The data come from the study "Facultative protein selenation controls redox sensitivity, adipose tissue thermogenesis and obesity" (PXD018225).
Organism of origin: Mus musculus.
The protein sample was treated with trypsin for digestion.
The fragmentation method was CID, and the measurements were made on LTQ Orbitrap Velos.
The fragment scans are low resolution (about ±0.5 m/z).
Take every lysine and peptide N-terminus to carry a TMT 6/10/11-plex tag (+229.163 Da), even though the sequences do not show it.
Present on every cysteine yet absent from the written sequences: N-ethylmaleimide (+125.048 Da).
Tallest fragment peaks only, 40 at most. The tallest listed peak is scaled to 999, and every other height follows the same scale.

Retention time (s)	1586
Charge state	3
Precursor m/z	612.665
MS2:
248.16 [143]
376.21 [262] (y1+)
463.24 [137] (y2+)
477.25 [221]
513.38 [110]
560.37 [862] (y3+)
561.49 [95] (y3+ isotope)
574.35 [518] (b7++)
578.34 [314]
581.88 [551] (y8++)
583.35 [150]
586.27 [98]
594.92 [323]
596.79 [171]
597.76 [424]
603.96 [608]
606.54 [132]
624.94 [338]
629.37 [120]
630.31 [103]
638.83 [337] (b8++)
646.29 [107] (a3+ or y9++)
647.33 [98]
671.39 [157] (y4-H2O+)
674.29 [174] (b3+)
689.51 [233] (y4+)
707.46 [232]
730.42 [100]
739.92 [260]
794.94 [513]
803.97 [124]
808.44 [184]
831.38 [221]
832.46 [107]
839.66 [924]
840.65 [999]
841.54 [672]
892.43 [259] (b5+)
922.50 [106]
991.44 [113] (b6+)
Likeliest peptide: CSEAFVREPSK
Confidence: 99%
Competing matches: none close
Protein match: Carnitine O-palmitoyltransferase 2, mitochondrial (Cpt2, P52825)
Species: Mus musculus
Precursor neutral mass: 1834.973 Da
Residues whose order the peaks leave open: C1-E3, A4-F5